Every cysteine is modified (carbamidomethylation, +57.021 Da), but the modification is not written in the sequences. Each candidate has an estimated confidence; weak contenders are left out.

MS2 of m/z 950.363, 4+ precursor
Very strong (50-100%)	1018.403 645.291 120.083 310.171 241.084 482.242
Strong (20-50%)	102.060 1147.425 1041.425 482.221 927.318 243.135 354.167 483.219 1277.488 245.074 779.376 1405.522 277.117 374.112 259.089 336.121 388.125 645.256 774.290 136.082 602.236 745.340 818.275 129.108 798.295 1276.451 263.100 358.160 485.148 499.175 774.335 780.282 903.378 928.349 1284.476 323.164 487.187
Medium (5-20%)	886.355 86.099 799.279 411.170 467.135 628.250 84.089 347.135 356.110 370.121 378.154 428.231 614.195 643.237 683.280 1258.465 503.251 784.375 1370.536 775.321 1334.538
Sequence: M[Oxidation]KDYEDELEDFEEEELEGFEEEDEEYGDYK [0.90]
Calculated mass: 3797.4622 Da; Intensity explained: 35%; Order not shown by the fragments: M1-E5, E7-D10, F11-F19, G27-D28, Y29-K30
Peak annotations:
  120.08 imm(F)
  310.17 y2
  358.16 internal-DEL
  482.22 y4
  628.25 y5-NH3
  645.29 y5
  683.28 b5
  774.34 y6
  780.28 b6-H2O
  798.30 b6
  886.36 y7-NH3
  903.38 y7
  1018.40 y8
  1147.43 y9
  1258.47 y10-H2O
  1284.48 b10
  1405.52 y11

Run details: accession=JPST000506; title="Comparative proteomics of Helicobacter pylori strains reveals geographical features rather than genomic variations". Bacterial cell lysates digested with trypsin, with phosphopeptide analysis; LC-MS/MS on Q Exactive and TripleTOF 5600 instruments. Cleaved with trypsin.